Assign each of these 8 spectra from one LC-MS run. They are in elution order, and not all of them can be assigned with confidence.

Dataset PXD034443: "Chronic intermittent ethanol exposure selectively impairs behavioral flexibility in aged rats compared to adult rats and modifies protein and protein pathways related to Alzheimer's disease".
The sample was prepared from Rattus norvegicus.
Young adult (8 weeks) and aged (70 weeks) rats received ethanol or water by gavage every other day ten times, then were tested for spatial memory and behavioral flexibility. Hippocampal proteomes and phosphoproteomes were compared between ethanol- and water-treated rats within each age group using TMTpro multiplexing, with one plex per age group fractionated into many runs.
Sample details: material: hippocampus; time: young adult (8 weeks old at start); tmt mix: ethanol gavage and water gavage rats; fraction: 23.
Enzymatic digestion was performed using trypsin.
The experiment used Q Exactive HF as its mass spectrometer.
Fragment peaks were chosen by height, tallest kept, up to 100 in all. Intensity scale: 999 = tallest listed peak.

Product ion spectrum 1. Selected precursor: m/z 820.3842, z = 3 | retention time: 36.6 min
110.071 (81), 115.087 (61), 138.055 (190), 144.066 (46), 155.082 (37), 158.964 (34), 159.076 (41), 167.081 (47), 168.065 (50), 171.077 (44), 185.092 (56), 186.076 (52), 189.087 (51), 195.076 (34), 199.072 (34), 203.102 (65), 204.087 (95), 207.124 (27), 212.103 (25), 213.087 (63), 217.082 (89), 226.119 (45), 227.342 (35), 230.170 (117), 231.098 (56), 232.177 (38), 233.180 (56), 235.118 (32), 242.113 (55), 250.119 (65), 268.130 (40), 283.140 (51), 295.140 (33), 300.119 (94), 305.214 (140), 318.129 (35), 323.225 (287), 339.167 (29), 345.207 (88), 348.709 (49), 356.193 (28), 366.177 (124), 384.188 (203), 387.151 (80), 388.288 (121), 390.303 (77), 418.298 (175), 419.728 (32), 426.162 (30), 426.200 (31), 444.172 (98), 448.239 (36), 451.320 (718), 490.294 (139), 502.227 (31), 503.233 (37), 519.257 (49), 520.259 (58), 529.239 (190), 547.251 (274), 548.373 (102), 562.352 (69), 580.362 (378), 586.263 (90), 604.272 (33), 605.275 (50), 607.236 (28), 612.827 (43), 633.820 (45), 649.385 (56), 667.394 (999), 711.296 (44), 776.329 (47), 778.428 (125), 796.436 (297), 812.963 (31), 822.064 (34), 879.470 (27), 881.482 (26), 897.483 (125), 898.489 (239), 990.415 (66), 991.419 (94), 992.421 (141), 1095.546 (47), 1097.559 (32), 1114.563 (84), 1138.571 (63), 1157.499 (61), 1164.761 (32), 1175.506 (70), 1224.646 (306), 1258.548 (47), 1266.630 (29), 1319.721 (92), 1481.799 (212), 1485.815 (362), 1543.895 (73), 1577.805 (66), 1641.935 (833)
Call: TGGPAYGPSSDPSTASETESEK(tmtpro)
Est. probability: 0.90
Explained peaks: [(159.08, "b2"), (212.10, "int. GGP"), (226.12, "int. GPA"), (242.11, "int. GPS"), (283.14, "int. GGPA"), (295.14, "b4-H2O"), (300.12, "int. SDP"), (305.21, "whole tag"), (318.13, "int. SET"), (356.19, "a5"), (366.18, "b5-H2O"), (384.19, "b5"), (387.15, "int. PSSD"), (451.32, "y1"), (519.26, "a6"), (529.24, "b6-H2O"), (547.25, "b6"), (562.35, "y2-H2O"), (580.36, "y2"), (586.26, "b7-H2O"), (604.27, "b7"), (649.39, "y3-H2O"), (667.39, "y3"), (778.43, "y4-H2O"), (796.44, "y4"), (879.47, "y5-H2O"), (897.48, "y5"), (990.42, "b11"), (1095.55, "y7-H2O")]

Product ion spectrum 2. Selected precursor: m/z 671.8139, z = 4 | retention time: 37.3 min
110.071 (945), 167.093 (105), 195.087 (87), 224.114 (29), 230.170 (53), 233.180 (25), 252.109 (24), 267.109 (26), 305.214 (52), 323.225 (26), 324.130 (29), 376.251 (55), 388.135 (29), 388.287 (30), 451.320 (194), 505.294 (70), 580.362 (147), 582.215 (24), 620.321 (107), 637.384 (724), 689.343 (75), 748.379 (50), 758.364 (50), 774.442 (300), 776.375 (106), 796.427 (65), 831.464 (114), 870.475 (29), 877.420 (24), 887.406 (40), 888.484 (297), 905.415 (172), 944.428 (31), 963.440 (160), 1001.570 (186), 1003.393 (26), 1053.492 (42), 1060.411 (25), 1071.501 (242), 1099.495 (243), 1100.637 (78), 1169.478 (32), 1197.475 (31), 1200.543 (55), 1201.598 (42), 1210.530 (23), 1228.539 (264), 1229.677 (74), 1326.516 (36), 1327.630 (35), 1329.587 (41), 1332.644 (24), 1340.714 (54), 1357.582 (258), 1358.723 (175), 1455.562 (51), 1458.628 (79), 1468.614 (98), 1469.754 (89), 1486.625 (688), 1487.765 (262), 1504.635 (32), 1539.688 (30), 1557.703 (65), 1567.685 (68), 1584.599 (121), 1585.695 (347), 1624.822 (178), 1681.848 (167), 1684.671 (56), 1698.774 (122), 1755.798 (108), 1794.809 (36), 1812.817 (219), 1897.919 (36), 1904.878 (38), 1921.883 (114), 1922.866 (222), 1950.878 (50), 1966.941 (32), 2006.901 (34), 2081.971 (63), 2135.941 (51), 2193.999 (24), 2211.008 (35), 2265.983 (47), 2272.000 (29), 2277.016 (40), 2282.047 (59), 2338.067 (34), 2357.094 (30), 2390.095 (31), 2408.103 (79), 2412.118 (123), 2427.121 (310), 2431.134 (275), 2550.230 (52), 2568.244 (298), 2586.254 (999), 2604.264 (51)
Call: (tmtpro)-AEDS(ph)SEGHEEEVLGGHGEK(tmtpro)
Est. probability: 0.80
Close rivals: (tmtpro)-AEDSS(ph)EGHEEEVLGGHGEK(tmtpro), probability 0.15
Explained peaks (first sequence): [(110.07, "Imm-H"), (167.09, "int. GH-CO"), (195.09, "int. GH"), (252.11, "int. GGH"), (267.11, "int. HE"), (305.21, "whole tag"), (324.13, "int. EGH"), (376.25, "b1"), (388.14, "int. EEE"), (451.32, "y1"), (505.29, "b2"), (580.36, "y2"), (620.32, "b3"), (637.38, "y3"), (689.34, "b4-H3PO4"), (774.44, "y4"), (776.38, "b5-H3PO4"), (831.46, "y5"), (870.48, "y6-H2O"), (888.48, "y6"), (905.42, "b6-H3PO4"), (1001.57, "y7"), (1003.39, "b6"), (1060.41, "b7"), (1099.50, "b8-H3PO4"), (1100.64, "y8"), (1169.48, "a8"), (1197.48, "b8"), (1228.54, "b9-H3PO4"), (1229.68, "y9"), (1326.52, "b9"), (1340.71, "y10-H2O"), (1357.58, "b10-H3PO4"), (1358.72, "y10"), (1455.56, "b10"), (1469.75, "y11-H2O"), (1486.63, "b11-H3PO4"), (1487.77, "y11"), (1584.60, "b11"), (1585.70, "b12-H3PO4"), (1624.82, "y12"), (1681.85, "y13"), (1698.77, "b13-H3PO4"), (1755.80, "b14-H3PO4"), (1812.82, "b15-H3PO4"), (1897.92, "y15"), (1966.94, "y16-H3PO4"), (2006.90, "b17-H3PO4"), (2081.97, "y17-H3PO4"), (2135.94, "b18-H3PO4"), (2211.01, "y18-H3PO4")]

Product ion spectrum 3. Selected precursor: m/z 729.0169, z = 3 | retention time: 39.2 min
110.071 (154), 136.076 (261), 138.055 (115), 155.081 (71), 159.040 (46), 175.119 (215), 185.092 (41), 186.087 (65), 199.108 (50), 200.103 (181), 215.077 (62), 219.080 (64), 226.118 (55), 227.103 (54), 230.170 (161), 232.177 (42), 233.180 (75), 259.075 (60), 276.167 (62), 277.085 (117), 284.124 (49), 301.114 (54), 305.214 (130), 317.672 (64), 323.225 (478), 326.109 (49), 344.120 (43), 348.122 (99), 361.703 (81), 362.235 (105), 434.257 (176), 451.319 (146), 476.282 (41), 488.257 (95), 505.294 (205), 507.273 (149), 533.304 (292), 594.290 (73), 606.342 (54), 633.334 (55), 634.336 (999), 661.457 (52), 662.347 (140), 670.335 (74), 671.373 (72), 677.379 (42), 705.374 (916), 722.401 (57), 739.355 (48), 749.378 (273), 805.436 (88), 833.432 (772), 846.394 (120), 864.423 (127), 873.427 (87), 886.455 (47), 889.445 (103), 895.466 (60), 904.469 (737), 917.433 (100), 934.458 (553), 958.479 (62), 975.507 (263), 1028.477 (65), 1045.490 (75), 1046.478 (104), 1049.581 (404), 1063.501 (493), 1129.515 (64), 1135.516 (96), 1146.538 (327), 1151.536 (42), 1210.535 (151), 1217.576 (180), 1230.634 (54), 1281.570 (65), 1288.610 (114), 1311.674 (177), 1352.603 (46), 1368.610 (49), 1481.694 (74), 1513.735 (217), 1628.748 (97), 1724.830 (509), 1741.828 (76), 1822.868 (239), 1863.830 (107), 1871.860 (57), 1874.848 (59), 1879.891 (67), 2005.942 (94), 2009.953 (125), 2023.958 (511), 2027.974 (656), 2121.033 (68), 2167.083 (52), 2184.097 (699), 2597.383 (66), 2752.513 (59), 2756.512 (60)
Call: (tmtpro)-EAEAQAAM(ox)EANSEGSLTR
Est. probability: 0.99
Explained peaks: [(175.12, "y1"), (186.09, "int. AN"), (200.10, "int. AQ"), (219.08, "int. AM(ox)"), (259.08, "int. M(ox)E-H2O"), (276.17, "y2"), (277.09, "int. M(ox)E"), (305.21, "whole tag"), (348.12, "int. AM(ox)E"), (434.26, "b1"), (476.28, "y4"), (505.29, "b2"), (533.30, "y5"), (606.34, "a3"), (634.34, "b3"), (662.35, "y6"), (677.38, "a4"), (705.37, "b4"), (749.38, "y7"), (805.44, "a5"), (833.43, "b5"), (846.39, "y8-NH3"), (886.46, "b6-H2O"), (904.47, "b6"), (917.43, "y9-NH3"), (934.46, "y9"), (958.48, "b7-NH3"), (975.51, "b7"), (1045.49, "y10-H2O"), (1046.48, "y10-NH3"), (1063.50, "y10"), (1146.54, "y11-CH4SO"), (1210.54, "y11"), (1217.58, "y12-CH4SO"), (1281.57, "y12"), (1288.61, "y13-CH4SO"), (1352.60, "y13")]

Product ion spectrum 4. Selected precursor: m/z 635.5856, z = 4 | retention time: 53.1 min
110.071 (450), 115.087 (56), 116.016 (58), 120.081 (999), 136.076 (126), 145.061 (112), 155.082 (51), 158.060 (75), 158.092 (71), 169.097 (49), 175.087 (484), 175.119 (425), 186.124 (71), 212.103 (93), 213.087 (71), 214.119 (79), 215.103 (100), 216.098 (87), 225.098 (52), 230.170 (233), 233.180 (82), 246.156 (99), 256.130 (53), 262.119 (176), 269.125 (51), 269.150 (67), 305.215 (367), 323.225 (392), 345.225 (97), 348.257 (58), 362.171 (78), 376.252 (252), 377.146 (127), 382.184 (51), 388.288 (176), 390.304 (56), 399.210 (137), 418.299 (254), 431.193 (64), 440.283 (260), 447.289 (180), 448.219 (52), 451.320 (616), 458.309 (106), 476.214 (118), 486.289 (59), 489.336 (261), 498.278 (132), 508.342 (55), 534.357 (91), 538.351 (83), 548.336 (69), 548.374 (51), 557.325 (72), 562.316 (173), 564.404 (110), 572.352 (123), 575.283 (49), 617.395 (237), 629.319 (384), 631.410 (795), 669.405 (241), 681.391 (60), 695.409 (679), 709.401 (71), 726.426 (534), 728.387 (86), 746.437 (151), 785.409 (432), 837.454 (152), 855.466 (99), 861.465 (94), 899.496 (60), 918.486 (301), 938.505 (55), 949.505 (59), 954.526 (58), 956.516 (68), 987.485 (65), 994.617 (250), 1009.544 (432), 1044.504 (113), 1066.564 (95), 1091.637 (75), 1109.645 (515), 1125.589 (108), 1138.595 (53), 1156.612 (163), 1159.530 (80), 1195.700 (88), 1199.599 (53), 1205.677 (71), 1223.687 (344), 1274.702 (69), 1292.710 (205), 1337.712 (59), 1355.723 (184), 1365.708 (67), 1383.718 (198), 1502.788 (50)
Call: no reliable match

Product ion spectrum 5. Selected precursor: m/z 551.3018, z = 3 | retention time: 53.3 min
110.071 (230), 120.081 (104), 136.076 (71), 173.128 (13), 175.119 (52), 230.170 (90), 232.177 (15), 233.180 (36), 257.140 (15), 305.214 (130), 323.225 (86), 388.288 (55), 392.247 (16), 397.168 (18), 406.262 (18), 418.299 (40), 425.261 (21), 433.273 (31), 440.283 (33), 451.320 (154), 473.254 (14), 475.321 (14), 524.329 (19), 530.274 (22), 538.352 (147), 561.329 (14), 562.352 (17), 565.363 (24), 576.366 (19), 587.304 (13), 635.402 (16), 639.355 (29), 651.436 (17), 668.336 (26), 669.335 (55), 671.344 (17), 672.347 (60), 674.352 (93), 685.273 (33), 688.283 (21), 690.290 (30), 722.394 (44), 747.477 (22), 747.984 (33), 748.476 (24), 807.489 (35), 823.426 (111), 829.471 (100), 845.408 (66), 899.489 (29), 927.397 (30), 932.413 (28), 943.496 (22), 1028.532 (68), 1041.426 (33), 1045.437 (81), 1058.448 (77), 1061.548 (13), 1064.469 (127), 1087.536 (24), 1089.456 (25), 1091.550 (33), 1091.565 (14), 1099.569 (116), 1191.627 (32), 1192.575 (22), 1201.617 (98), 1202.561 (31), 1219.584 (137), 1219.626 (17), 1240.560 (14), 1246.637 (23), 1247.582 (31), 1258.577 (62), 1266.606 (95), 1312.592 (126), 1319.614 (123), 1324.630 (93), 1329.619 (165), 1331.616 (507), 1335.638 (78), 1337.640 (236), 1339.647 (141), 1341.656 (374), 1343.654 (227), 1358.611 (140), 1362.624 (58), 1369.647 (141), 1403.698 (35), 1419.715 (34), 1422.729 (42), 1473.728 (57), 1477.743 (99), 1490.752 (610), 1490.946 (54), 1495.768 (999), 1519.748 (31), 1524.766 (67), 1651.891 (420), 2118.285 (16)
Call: (tmtpro)-QQFDLENK(tmtpro) and a sodium ion in place of a proton (+21.982 Da), position not fixed by the fragments
Est. probability: 0.40
Explained peaks: [(120.08, "Imm-F"), (305.21, "whole tag"), (433.27, "b1"), (451.32, "y1"), (561.33, "b2"), (565.36, "y2"), (823.43, "b4"), (829.47, "y4"), (1087.54, "b6"), (1091.57, "y6"), (1201.62, "y7-H2O"), (1219.63, "y7"), (1651.89, "precursor")]

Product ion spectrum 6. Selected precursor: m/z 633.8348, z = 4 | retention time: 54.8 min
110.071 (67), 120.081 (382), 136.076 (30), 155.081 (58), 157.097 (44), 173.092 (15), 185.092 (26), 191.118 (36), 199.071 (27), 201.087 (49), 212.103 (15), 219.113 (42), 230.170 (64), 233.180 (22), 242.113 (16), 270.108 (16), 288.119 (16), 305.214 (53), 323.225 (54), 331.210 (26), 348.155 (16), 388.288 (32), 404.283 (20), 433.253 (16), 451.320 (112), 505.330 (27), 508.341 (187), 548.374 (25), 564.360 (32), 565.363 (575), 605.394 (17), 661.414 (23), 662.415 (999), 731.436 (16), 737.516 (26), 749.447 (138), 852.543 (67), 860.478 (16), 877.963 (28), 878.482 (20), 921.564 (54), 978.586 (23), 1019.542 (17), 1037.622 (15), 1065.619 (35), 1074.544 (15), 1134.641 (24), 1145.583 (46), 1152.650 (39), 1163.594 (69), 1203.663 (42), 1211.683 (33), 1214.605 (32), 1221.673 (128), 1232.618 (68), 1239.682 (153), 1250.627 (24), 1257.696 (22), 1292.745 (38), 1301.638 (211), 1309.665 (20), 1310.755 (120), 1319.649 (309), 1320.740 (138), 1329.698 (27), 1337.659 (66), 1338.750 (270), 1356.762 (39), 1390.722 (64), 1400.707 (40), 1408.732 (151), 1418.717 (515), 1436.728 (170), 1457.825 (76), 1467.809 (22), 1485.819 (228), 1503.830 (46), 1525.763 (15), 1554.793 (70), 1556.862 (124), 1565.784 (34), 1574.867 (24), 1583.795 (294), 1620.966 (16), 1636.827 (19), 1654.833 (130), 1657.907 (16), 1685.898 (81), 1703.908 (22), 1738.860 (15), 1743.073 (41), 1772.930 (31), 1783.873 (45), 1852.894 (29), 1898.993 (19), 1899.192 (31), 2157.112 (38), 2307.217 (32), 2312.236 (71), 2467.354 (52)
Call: (tmtpro)-K(tmtpro)DS(ph)GSSSVFAESPGGK(tmtpro)
Est. probability: 0.98
Explained peaks: [(120.08, "Imm-F"), (155.08, "int. PG"), (157.10, "int. SP-CO"), (173.09, "int. AE-CO"), (185.09, "int. SP"), (191.12, "int. FA-CO"), (201.09, "int. AE"), (212.10, "int. PGG"), (219.11, "int. FA"), (242.11, "int. SPG"), (270.11, "int. AES-H2O"), (288.12, "int. AES"), (305.21, "whole tag"), (348.16, "int. FAE"), (451.32, "y1"), (508.34, "y2"), (565.36, "y3"), (662.42, "y4"), (731.44, "y5-H2O"), (737.52, "b1"), (749.45, "y5"), (852.54, "b2"), (860.48, "y6-H2O"), (878.48, "y6"), (921.56, "b3-H3PO4"), (978.59, "b4-H3PO4"), (1019.54, "b3"), (1065.62, "b5-H3PO4"), (1145.58, "b5-H2O"), (1152.65, "b6-H3PO4"), (1163.59, "b5"), (1232.62, "b6-H2O"), (1239.68, "b7-H3PO4"), (1250.63, "b6"), (1309.67, "a7"), (1319.65, "b7-H2O"), (1337.66, "b7"), (1338.75, "b8-H3PO4"), (1408.73, "a8"), (1418.72, "b8-H2O"), (1436.73, "b8"), (1485.82, "b9-H3PO4"), (1556.86, "b10-H3PO4"), (1565.78, "b9-H2O"), (1583.80, "b9"), (1636.83, "b10-H2O"), (1654.83, "b10"), (1685.90, "b11-H3PO4"), (1772.93, "b12-H3PO4"), (1783.87, "b11"), (1852.89, "b12-H2O")]

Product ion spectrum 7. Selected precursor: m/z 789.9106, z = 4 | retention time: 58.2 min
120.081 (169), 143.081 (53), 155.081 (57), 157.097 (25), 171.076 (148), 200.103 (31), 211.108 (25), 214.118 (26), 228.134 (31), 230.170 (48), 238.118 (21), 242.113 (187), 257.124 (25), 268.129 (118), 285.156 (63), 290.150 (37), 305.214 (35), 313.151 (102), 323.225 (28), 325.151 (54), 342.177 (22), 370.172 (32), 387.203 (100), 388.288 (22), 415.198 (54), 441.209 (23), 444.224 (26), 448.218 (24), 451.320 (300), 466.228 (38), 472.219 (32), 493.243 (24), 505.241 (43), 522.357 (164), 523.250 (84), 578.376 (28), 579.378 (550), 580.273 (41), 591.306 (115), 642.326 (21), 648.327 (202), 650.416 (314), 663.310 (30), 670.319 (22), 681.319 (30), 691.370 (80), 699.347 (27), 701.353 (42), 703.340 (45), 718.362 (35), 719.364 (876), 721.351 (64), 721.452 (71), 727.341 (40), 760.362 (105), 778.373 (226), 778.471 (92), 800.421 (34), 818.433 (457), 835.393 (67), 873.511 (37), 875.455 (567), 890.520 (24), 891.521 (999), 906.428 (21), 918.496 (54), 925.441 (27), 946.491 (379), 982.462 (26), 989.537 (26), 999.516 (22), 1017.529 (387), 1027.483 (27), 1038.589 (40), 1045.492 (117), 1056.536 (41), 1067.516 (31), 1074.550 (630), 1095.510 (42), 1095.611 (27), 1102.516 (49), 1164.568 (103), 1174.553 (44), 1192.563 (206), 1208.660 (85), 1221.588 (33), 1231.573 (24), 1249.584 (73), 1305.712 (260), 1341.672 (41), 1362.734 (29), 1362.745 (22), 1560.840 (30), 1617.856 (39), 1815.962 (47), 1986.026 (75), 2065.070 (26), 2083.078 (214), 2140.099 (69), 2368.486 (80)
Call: (tmtpro)-GNDGAVGAAGPP(ox)GPTGPTGPP(ox)GFP(ox)GAAGAK(tmtpro)
Est. probability: 0.70
Explained peaks: [(120.08, "Imm-F"), (143.08, "int. AA"), (155.08, "int. GP"), (157.10, "int. VG"), (171.08, "int. P(ox)G"), (200.10, "int. GAA"), (211.11, "int. PP(ox)"), (228.13, "int. GAV"), (242.11, "int. P(ox)GA"), (257.12, "int. GAAG"), (268.13, "int. GPP(ox)"), (285.16, "int. GAVG"), (305.21, "whole tag"), (313.15, "int. GPTG"), (325.15, "int. GPP(ox)G"), (370.17, "int. P(ox)GAAG"), (415.20, "int. PP(ox)GF"), (441.21, "int. P(ox)GAAGA"), (451.32, "y1"), (466.23, "int. PP(ox)GPT"), (522.36, "y2"), (523.25, "int. PP(ox)GPTG"), (579.38, "y3"), (591.31, "b3"), (648.33, "b4"), (650.42, "y4"), (691.37, "a5"), (701.35, "b5-H2O"), (719.36, "b5"), (721.45, "y5"), (778.47, "y6"), (800.42, "b6-H2O"), (818.43, "b6"), (875.46, "b7"), (891.52, "y7"), (918.50, "a8"), (946.49, "b8"), (989.54, "a9"), (999.52, "b9-H2O"), (1017.53, "b9"), (1038.59, "y8"), (1056.54, "b10-H2O"), (1074.55, "b10"), (1095.61, "y9"), (1208.66, "y10"), (1305.71, "y11"), (1341.67, "b13"), (1362.73, "y12"), (1560.84, "y14"), (1617.86, "y15"), (1815.96, "y17"), (1986.03, "y19"), (2065.07, "y20-H2O"), (2083.08, "y20"), (2140.10, "y21")]

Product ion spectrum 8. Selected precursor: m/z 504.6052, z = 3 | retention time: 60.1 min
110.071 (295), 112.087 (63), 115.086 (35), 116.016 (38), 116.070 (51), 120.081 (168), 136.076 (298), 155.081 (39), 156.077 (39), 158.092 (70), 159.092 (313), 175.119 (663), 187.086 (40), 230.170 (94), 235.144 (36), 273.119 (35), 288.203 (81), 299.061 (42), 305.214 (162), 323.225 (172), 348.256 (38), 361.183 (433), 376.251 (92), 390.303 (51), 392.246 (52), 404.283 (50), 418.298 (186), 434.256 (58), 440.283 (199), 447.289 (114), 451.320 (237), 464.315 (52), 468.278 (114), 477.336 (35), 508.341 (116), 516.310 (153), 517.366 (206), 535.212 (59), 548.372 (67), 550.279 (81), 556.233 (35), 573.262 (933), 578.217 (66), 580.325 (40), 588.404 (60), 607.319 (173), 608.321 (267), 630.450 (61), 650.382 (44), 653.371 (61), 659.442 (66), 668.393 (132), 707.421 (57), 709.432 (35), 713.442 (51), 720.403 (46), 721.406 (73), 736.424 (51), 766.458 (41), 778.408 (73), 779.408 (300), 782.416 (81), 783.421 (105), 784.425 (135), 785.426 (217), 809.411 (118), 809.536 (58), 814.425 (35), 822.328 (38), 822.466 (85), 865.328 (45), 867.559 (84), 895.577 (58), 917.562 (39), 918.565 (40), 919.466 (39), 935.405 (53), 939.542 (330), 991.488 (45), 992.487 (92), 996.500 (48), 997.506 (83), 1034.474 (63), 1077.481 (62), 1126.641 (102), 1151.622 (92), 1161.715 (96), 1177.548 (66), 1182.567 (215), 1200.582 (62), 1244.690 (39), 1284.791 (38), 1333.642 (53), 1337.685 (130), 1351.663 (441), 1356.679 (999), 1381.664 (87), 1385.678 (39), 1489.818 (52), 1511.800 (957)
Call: (tmtpro)-IVLATDPDADR and a sodium ion in place of a proton (+21.982 Da), position not fixed by the fragments
Est. probability: 0.90
Explained peaks: [(112.09, "Imm-R-NH3"), (158.09, "y1-NH3"), (175.12, "y1"), (273.12, "y2-NH3"), (305.21, "whole tag"), (361.18, "y3"), (390.30, "a1"), (418.30, "b1"), (517.37, "b2"), (556.23, "y5-NH3"), (573.26, "y5"), (630.45, "b3"), (865.33, "y8-NH3"), (939.54, "b6"), (1077.48, "y10-NH3"), (1151.62, "b8"), (1337.69, "b10"), (1511.80, "precursor")]